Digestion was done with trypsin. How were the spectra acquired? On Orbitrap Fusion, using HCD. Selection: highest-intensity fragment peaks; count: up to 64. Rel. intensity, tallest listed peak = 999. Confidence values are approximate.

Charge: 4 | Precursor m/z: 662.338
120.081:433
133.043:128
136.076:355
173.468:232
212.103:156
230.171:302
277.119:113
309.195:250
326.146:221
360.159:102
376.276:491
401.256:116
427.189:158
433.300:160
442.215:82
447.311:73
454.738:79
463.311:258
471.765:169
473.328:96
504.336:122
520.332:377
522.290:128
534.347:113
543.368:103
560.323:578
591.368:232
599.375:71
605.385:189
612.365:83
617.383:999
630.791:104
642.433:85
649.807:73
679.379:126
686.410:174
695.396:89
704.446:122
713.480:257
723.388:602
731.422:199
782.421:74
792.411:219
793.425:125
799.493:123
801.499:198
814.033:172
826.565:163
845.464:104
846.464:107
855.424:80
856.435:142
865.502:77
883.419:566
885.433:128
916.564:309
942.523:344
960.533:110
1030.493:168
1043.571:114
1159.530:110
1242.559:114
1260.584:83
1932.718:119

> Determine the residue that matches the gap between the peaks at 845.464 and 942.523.
The residue matching the gap of 97.059 is proline (P), residue mass 97.053.

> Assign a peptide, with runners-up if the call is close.
1) (tmt)-GTTAYC(cam)FETMLVTPNNPGSK(tmt): 99%

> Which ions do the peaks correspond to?
376.28: y1, 463.31: y2, 520.33: y3, 617.38: y4, 309.20: y4(2+), 731.42: y5, 845.46: y6, 942.52: y7, 471.77: y7(2+), 1043.57: y8, 522.29: y8(2+), 560.32: b4, 723.39: b5, 883.42: b6, 1030.49: b7, 1159.53: b8, 1260.58: b9, 599.38: y4-H2O, 1242.56: b9-H2O, 695.40: a5, 855.42: a6, 212.10: int PN, 277.12: int FE, 326.15: int PNN, 120.08: Imm-F, 133.04: Imm-C(cam), 136.08: Imm-Y, 230.17: tag ion, 846.46: y6+i

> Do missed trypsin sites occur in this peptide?
Zero.

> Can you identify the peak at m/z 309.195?
The identity of the m/z 309.195 peak is y4(2+): the last 4 residues (PGSK), charge 2+.